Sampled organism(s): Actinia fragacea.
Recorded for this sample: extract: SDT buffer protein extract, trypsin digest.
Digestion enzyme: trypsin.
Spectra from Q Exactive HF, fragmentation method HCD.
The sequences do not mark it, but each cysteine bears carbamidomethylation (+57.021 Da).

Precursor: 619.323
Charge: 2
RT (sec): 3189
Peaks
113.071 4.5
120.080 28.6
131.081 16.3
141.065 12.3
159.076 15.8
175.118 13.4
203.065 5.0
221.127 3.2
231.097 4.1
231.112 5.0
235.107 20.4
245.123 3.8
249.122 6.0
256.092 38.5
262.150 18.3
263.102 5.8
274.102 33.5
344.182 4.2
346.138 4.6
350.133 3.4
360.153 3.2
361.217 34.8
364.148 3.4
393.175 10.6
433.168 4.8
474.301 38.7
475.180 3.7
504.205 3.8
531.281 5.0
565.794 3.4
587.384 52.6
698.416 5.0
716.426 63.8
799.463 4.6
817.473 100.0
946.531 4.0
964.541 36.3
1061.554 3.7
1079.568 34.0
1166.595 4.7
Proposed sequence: ASDFTELIVSR
Confidence in the match: 99%
PTMs: none
Calculated mass: 1236.6350 Da
Intensity explained: 95%
Backbone bonds with an ion: 10 of 10
Source protein: Reticulon-like protein (LOC116292711, A0A6P8HLT4)
Neutral mass: 1236.631 Da
Residues whose order the peaks leave open: none
Annotation: immonium F = 120.080, a2 = 131.081, b2-H2O = 141.065, b2 = 159.076, y1 = 175.118, internal SD = 203.065, internal FT-CO = 221.127, internal TE = 231.097, internal FT-H2O = 231.112, internal DF-CO = 235.107, y2-NH3 = 245.123, internal FT = 249.122, b3-H2O = 256.092, y2 = 262.150, internal DF = 263.102, b3 = 274.102, internal TEL = 344.182, internal DFT-H2O = 346.138, internal SDF = 350.133, y3 = 361.217, internal DFT = 364.148, y4 = 474.301, b5-H2O = 504.205, y9-H2O++ = 531.281, y5 = 587.384, y6-H2O = 698.416, y6 = 716.426, y7-H2O = 799.463, y7 = 817.473, y8-H2O = 946.531, y8 = 964.541, y9-H2O = 1061.554, y9 = 1079.568, y10 = 1166.595